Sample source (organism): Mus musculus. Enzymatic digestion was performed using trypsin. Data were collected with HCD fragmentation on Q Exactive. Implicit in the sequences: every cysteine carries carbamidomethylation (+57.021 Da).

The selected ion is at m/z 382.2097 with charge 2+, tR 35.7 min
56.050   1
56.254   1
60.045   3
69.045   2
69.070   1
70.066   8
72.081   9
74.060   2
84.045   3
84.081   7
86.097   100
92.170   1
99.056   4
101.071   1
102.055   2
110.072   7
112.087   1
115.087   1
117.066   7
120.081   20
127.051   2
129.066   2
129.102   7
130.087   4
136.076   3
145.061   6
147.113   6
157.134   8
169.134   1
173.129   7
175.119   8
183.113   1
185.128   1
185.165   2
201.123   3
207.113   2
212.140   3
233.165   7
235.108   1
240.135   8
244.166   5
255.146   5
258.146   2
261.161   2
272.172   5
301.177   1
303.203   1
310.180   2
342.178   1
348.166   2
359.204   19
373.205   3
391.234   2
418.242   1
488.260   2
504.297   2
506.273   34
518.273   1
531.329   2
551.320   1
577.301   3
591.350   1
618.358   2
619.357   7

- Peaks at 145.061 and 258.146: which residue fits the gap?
  Between the peaks lies a gap of 113.085, matching leucine or isoleucine (L/I), for which the residue mass is 113.084.

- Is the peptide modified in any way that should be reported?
  None to report.

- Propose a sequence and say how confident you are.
  GSLFSPR 0.98

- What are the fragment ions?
  - 175.119: y1
- 272.172: y2
- 359.204: y3
- 506.273: y4
- 619.357: y5
- 310.180: y5(2+)
- 145.061: b2
- 258.146: b3
- 255.146: y2-NH3
- 342.178: y3-NH3
- 488.260: y4-H2O
- 301.177: y5-H2O(2+)
- 127.051: b2-H2O
- 240.135: b3-H2O
- 117.066: a2
- 373.205: p-H2O(2+)
- 173.129: SL-CO internal
- 183.113: SL-H2O internal
- 201.123: SL internal
- 207.113: FS-CO internal
- 233.165: LF-CO internal
- 235.108: FS internal
- 261.161: LF internal
- 60.045: Imm-S
- 70.066: Imm-P
- 86.097: Imm-L/I
- 112.087: Imm-R-NH3
- 120.081: Imm-F

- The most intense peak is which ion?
  The annotation at m/z 86.097 is Imm-L/I, which stands for the immonium ion of leucine or isoleucine.

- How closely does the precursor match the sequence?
  The deviation from the calculated m/z of 382.2085 is +3.2 ppm.

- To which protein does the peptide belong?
  Sodium channel protein type 3 subunit alpha (Scn3a, A2ASI5), residues 564 to 570; number of other genes with the same peptide: 2.

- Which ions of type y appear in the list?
  y1, y2, y3, y4 and y5.